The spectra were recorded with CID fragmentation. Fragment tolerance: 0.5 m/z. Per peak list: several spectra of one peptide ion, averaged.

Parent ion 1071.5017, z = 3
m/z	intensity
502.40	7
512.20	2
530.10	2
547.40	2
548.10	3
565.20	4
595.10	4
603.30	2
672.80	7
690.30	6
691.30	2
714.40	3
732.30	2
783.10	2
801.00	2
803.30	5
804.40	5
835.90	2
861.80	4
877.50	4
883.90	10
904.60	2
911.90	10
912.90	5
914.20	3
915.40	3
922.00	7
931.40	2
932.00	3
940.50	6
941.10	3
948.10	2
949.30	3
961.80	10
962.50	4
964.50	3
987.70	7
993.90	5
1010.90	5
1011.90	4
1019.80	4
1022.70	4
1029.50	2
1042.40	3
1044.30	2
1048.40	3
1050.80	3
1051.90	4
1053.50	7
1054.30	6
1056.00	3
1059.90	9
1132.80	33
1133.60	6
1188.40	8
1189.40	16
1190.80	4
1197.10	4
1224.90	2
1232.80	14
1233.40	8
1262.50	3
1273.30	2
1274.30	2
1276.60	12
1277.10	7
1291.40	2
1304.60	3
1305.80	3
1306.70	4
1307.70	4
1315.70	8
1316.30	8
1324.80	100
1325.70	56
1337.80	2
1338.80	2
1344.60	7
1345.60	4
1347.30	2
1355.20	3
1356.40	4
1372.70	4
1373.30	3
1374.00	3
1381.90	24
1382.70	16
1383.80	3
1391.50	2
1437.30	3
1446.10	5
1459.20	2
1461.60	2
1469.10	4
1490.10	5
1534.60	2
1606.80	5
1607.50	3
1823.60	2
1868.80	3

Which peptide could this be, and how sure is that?
1. FSSENPSSIDQVVTDFDGVTFHISTPEEK | 99%

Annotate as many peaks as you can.
mz,ion
565.20,b5
603.30,y5
690.30,y6
691.30,y6 13C
803.30,y7
883.90,y24(3+)
911.90,y16(2+)
931.40,b9-H2O
940.50,y8
949.30,b9
961.80,y17(2+)
1132.80,y20(2+)
1188.40,y10
1189.40,y21(2+)
1232.80,y22(2+)
1276.60,y23(2+)
1305.80,b24(2+)
1315.70,y24-H2O(2+)
1324.80,y24(2+)
1344.60,y12
1345.60,y12 13C
1381.90,y25(2+)
1446.10,y26(2+)
1469.10,b27(2+)
1868.80,b17